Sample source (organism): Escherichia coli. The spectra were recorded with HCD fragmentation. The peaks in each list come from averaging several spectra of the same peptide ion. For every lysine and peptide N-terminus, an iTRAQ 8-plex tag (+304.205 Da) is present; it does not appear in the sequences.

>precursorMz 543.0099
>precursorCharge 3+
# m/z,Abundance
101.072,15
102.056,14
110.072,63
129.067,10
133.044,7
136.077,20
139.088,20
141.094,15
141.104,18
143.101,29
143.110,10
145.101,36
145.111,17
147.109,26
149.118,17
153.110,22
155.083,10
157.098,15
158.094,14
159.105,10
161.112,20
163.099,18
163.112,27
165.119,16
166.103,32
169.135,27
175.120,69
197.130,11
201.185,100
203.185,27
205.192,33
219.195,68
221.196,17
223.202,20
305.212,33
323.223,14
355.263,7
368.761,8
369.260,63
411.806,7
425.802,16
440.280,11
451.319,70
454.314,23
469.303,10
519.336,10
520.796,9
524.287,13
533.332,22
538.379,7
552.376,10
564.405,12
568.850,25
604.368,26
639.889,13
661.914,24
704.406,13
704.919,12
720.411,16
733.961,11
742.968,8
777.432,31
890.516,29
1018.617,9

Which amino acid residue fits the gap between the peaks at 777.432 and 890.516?
The gap amounts to 113.084; the matching residue is leucine or isoleucine (L/I) at residue mass 113.084.

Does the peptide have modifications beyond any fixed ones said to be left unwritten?
No reportable modification.

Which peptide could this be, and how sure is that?
1. KLGPVYSVR - 99%

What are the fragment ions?
- 136.077: Y immonium
- 158.094: y1-NH3
- 175.120: y1
- 305.212: tag ion
- 369.260: b1++
- 425.802: b2++
- 454.314: b3++
- 524.287: y4
- 552.376: b5++
- 720.411: y6
- 777.432: y7
- 890.516: y8

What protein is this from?
Uncharacterized protein YggE (yggE, P0ADS6), residues 179 to 187.

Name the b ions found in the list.
b1, b2, b3 and b5.